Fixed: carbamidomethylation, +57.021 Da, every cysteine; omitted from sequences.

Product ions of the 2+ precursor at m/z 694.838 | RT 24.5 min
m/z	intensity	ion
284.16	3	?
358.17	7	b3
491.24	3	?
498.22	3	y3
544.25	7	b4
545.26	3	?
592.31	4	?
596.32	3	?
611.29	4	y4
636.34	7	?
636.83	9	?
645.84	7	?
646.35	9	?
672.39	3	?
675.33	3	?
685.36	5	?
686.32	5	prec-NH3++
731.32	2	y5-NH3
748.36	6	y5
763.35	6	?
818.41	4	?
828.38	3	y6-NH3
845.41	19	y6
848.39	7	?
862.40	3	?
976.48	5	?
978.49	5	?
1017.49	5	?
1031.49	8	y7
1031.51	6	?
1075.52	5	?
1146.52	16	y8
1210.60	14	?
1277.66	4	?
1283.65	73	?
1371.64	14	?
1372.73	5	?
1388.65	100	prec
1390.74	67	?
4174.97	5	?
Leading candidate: NKDWPHLYCR
P(correct): 0.90
Calculated monoisotopic mass: 1387.6455 Da
Share of listed intensity explained: 39%
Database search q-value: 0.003
Residues whose order the peaks leave open: N1-K2, Y8-R10

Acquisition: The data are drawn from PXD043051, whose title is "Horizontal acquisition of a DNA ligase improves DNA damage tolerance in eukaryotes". Derived from Adineta vaga. Sample details: material: whole animal soluble protein extract. The protease used was trypsin. MS instrument: timsTOF Pro.